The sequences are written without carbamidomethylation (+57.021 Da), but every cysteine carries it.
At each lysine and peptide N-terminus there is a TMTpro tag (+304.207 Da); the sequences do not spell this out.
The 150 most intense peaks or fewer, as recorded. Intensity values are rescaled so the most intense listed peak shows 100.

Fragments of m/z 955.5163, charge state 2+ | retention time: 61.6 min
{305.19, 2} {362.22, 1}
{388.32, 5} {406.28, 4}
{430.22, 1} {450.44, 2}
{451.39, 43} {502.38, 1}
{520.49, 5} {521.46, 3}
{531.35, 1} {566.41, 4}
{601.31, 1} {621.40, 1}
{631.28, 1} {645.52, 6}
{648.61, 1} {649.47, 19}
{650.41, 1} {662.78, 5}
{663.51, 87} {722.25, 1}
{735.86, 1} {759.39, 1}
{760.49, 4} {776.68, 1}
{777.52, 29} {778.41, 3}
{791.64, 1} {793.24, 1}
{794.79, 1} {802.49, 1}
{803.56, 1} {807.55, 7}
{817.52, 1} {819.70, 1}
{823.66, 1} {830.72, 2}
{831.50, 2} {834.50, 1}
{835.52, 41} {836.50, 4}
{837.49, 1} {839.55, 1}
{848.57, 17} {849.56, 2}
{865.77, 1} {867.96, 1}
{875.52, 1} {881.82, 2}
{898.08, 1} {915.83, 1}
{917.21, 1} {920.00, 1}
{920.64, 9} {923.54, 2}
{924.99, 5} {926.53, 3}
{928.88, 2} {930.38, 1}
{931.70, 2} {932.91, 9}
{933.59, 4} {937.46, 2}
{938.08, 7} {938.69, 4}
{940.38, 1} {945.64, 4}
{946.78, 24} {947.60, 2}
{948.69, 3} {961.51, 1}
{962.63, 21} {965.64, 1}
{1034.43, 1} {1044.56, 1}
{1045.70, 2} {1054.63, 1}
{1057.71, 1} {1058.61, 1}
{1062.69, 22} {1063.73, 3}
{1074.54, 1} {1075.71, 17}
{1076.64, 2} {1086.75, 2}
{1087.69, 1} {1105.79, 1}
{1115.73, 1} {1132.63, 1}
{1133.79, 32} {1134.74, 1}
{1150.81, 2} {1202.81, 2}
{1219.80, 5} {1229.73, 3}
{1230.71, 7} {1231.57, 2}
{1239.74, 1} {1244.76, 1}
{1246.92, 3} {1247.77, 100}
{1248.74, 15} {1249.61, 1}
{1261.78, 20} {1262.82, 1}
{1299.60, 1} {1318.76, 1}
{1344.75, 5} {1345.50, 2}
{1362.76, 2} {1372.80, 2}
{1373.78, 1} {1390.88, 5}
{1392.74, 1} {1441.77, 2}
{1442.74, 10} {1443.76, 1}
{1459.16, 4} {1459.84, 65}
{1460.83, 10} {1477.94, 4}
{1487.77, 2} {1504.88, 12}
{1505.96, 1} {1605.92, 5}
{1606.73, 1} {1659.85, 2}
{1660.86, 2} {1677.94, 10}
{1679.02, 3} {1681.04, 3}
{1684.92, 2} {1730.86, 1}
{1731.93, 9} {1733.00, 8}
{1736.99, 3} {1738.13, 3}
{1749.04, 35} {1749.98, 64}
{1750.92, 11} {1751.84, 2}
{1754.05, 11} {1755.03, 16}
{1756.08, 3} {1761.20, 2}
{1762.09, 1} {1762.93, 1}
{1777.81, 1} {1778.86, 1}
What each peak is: 451.39 [y_1]; 566.41 [y_2]; 663.51 [y_3]; 777.52 [y_4]; 848.57 [y_5]; 962.63 [y_6]; 1075.71 [y_7]; 1261.78 [y_8]; 1390.88 [y_9]; 1504.88 [y_10]; 406.28 [b_1]; 520.49 [b_2]; 649.47 [b_3]; 835.52 [b_4]; 948.69 [b_5]; 1062.69 [b_6]; 1133.79 [b_7]; 1247.77 [b_8]; 1344.75 [b_9]; 1459.84 [b_10]; 645.52 [y_3-H2O]; 760.49 [y_4-NH3]; 830.72 [y_5-H2O]; 831.50 [y_5-NH3]; 945.64 [y_6-NH3]; 1372.80 [y_9-H2O]; 1487.77 [y_10-NH3]; 931.70 [b_5-NH3]; 1229.73 [b_8-H2O]; 1230.71 [b_8-NH3]; 1442.74 [b_10-NH3]; 807.55 [a_4]; 920.64 [a_5]; 1219.80 [a_8]; 946.78 [precursor-H2O 2+]; 650.41 [b_3 iso1]; 778.41 [y_4 iso1]; 836.50 [b_4 iso1]; 849.56 [y_5 iso1]; 1063.73 [b_6 iso1]; 1076.64 [y_7 iso1]; 1134.74 [b_7 iso1]; 1231.57 [b_8-NH3 iso1]; 1248.74 [b_8 iso1]; 1262.82 [y_8 iso1]; 1443.76 [b_10-NH3 iso1]; 1460.83 [b_10 iso1]; 1505.96 [y_10 iso1]
Rank 1: TNEWINANPDK, 0.99
Mods: only the fixed ones | Molecular formula: C72[13C]14H134N18[15N]4O26 | Precursor mass error: -0.5 ppm | Share of listed intensity explained: 67% | Backbone bonds with an ion: 10 of 10

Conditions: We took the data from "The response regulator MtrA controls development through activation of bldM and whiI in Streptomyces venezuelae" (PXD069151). The origin of the sample is Streptomyces venezuelae. Mycelium from 5-day agar colonies lysed (SDS, French press, boiling), methanol/chloroform precipitated, trypsin digested, TMT16plex (12 channels) labelled, pooled, high-pH reversed-phase fractionated, analysed on Orbitrap Eclipse with RTS. The sample: strain: NRRL B-65442; material: mycelium from agar colonies; time: 5 days; mixed channels: wild type and mtrA deletion, each on MYM agar and R2YE agar; genome: NZ_CP018074.1. For digestion, trypsin was used. For these measurements the instrument was Orbitrap Eclipse and fragmentation was done by CID. Expect fragment mass errors of up to 0.5 m/z.